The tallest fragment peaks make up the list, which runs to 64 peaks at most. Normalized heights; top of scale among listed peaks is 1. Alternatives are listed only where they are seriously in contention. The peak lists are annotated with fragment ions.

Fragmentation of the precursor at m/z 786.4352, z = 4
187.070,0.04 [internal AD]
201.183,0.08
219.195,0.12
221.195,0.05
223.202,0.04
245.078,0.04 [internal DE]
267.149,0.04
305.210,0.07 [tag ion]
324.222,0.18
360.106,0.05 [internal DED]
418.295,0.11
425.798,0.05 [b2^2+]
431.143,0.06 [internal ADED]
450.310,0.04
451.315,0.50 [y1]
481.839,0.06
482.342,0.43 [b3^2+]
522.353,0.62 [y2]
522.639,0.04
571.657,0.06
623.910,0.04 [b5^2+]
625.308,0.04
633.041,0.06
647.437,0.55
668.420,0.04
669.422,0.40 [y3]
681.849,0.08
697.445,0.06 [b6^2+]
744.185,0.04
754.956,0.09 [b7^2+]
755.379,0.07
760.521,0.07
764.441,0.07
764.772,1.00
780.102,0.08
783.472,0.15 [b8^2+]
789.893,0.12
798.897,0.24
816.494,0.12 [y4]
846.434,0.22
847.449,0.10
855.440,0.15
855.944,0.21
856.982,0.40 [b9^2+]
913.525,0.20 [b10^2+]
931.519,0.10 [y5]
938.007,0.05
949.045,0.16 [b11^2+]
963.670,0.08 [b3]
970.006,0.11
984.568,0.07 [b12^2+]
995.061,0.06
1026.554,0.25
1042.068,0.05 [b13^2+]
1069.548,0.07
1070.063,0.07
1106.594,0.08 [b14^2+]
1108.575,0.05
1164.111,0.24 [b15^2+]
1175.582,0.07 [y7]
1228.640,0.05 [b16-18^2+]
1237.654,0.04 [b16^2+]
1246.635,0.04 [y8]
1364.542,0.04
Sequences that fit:
1. [iTRAQ8plex]-K[iTRAQ8plex]LLPWFDGM[Oxidation]LAADEDFFAK[iTRAQ8plex], 99%
Modifications: an iTRAQ 8-plex tag on the N-terminus, an iTRAQ 8-plex tag on K1, oxidation on M9 and an iTRAQ 8-plex tag on K19 | Monoisotopic mass: 3141.6977 Da | Share of listed intensity explained: 48% | Bond coverage: 16 of 18 | From protein: fructose-bisphosphate aldolase (Fba3, B7G4R3) | Position in protein: 112-130 | Neutral mass: 3141.712 Da | Residues whose order the peaks leave open: K1-L2, P4-W5

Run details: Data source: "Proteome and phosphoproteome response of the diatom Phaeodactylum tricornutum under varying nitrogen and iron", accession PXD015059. Sample from Phaeodactylum tricornutum. Sample conditions: material: cells. The digesting enzyme was trypsin. The data come from LTQ Orbitrap Velos.